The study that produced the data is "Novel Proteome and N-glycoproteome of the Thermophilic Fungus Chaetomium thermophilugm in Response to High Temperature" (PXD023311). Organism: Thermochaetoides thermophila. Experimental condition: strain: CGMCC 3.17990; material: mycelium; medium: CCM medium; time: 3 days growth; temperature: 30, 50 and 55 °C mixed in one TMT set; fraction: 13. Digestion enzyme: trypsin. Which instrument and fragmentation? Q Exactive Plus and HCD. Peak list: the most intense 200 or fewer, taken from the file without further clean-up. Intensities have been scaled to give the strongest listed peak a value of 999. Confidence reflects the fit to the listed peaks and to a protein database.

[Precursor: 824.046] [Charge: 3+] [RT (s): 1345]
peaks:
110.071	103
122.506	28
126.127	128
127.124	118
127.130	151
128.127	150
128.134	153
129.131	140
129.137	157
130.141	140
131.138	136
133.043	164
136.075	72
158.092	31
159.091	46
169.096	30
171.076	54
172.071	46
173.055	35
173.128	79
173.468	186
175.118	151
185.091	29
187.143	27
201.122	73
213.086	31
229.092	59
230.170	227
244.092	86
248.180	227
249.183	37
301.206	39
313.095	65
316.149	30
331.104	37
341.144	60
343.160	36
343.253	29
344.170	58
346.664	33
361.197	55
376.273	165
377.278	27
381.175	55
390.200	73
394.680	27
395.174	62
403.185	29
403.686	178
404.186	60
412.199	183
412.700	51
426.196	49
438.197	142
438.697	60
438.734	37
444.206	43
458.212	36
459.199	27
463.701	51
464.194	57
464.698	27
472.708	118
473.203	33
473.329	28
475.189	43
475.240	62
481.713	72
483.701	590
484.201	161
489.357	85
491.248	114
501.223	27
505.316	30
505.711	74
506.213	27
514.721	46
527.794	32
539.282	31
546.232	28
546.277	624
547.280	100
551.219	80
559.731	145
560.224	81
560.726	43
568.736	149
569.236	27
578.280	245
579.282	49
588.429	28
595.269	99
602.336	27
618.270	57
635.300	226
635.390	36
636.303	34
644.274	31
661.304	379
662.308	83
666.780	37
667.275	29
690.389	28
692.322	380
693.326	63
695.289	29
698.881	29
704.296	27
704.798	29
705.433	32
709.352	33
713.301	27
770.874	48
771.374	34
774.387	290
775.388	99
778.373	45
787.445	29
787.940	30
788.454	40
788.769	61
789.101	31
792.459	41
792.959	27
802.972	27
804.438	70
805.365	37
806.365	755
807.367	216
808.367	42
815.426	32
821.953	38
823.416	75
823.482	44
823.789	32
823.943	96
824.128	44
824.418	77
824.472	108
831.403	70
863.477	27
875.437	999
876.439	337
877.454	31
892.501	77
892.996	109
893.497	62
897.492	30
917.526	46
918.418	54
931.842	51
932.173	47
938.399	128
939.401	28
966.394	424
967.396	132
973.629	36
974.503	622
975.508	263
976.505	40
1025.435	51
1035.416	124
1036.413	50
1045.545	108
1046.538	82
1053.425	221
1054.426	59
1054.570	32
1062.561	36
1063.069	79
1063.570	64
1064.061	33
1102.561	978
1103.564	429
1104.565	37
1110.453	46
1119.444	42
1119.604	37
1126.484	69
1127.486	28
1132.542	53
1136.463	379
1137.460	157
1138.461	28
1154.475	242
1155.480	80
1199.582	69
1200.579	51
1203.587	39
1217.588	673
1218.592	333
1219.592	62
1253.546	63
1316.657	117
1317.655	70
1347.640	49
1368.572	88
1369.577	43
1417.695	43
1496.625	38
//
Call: (tmt)-C(cam)TSGGNC(cam)STVN(deam)GAVTIDANWR, probability 99%
PTMs: a TMT 6/10/11-plex tag on the N-terminus, carbamidomethylation on C1, carbamidomethylation on C7 and deamidation on N11 | Calculated monoisotopic mass: 2469.1216 Da | Backbone bonds with an ion: 20 of 20 | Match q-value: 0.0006 | Measured neutral mass: 2469.116 Da | Order not shown by the fragments: none
Ions assigned: 126.127: reporter, 127.124: reporter, 127.130: reporter, 128.127: reporter, 128.134: reporter, 129.131: reporter, 129.137: reporter, 130.141: reporter, 131.138: reporter, 133.043: imm. C(cam), 158.092: y1-NH3, 159.091: imm. W, 172.071: internal GN, 173.055: internal N(deam)G, 173.128: internal TV-CO, 175.118: y1, 201.122: internal TV, 229.092: internal GGN, 230.170: cleaved tag, 244.092: internal N(deam)GA, 316.149: internal TVN(deam), 343.160: internal VN(deam)GA, 344.170: y2-NH3, 361.197: y2, 390.200: b1, 458.212: y3-NH3, 475.240: y3, 491.248: b2, 546.277: y4, 547.280: y4 13C, 578.280: b3, 579.282: b3 13C, 635.300: b4, 636.303: b4 13C, 644.274: y5-NH3, 661.304: y5, 662.308: y5 13C, 692.322: b5, 693.326: b5 13C, 709.352: y13²⁺, 774.387: y6, 775.388: y6 13C, 778.373: a6, 806.365: b6, 807.367: b6 13C, 808.367: b6 13C2, 875.437: y7, 876.439: y7 13C, 918.418: y17²⁺, 938.399: a7, 939.401: a7 13C, 966.394: b7, 967.396: b7 13C, 974.503: y8, 975.508: y8 13C, 976.505: y8 13C2, 1025.435: a8, 1035.416: b8-H2O, 1036.413: b8-H2O 13C, 1045.545: y9, 1053.425: b8, 1054.426: b8 13C, 1102.561: y10, 1103.564: y10 13C, 1104.565: y10 13C2, 1126.484: a9, 1127.486: a9 13C, 1136.463: b9-H2O, 1137.460: b9-H2O 13C, 1138.461: b9-H2O 13C2, 1154.475: b9, 1155.480: b9 13C, 1199.582: y11-H2O, 1200.579: y11-H2O 13C, 1217.588: y11, 1218.592: y11 13C, 1219.592: y11 13C2, 1253.546: b10, 1316.657: y12, 1317.655: y12 13C, 1368.572: b11, 1369.577: b11 13C, 1417.695: y13, 1496.625: b13